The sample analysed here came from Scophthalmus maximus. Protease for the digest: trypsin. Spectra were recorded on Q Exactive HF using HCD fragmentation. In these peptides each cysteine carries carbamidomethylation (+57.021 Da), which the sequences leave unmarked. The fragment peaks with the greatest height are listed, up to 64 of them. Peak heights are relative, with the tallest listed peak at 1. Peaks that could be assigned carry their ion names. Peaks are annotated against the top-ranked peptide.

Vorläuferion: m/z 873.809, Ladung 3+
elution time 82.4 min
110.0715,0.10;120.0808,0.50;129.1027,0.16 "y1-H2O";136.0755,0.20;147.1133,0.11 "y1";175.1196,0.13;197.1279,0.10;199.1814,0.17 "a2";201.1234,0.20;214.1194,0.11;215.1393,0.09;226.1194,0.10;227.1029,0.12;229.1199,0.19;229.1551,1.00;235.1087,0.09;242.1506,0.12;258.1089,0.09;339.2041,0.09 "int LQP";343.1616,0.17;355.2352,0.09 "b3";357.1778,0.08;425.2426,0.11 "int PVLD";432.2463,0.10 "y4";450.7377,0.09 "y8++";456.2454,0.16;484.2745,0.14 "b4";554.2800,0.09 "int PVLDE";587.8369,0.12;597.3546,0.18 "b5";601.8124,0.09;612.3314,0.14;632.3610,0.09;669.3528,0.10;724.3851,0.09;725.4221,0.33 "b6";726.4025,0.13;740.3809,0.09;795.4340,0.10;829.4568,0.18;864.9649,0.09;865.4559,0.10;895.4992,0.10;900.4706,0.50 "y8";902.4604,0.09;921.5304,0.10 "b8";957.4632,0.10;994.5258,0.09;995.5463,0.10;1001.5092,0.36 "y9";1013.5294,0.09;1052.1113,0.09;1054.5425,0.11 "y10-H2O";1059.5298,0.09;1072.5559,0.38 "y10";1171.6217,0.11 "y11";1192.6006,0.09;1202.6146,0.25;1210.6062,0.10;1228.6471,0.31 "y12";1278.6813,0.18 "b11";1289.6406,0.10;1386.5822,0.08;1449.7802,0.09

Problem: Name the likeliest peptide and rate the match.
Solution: LIQELQPVLDELGVATPEELGIDK (confidence 0.99)

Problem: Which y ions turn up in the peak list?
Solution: y1, y4, y8, y9, y10, y11 and y12.

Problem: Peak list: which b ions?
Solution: b3, b4, b5, b6, b8 and b11.

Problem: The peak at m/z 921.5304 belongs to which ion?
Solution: m/z 921.5304 is identified as b8, representing the first 8 residues (LIQELQPV), charge 1+.